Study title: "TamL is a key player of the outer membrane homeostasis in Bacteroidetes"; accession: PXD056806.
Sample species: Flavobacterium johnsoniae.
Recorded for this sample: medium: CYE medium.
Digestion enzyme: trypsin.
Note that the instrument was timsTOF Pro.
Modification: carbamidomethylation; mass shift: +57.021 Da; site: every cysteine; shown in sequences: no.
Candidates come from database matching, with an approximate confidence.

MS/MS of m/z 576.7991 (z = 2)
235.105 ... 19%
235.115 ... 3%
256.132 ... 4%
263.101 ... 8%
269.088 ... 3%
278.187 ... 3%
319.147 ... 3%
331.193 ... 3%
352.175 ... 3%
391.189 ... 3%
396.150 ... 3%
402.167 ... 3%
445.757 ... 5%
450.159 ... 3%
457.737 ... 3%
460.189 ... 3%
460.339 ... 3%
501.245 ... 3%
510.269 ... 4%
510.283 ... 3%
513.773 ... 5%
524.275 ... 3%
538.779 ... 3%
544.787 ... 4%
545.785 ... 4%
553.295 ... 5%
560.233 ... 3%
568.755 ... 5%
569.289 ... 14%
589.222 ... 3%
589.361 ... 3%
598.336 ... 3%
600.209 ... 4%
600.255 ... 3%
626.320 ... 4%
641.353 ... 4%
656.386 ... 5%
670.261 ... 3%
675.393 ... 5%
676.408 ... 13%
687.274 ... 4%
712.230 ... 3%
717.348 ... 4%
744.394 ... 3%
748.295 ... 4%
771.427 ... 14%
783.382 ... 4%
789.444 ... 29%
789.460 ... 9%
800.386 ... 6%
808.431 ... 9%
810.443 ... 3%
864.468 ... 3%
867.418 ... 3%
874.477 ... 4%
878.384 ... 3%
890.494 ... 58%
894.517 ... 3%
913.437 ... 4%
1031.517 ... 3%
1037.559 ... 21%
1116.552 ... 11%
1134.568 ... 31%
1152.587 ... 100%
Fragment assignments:
675.39  y6
789.44  y7 +N
890.49  y8 +T
445.76  y8(2+)
1037.56  y9 +F
263.10  b2 +DF
878.38  b8
771.43  y7-H2O
510.28  y9-H2O(2+)
460.19  b4-H2O
235.11  a2
1152.59  p
Match: DFTNSEALKK 0.99
Mods: none
Error: +1.2 ppm
Matched intensity: 52%
Cleavages seen: 5 of 9
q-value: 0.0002
Protein: Aminomethyltransferase (gcvT, A0A1M7BDJ6)
Taxon: Flavobacterium johnsoniae
Precursor neutral mass: 1151.584 Da
Stretches of unproven order: S5-L8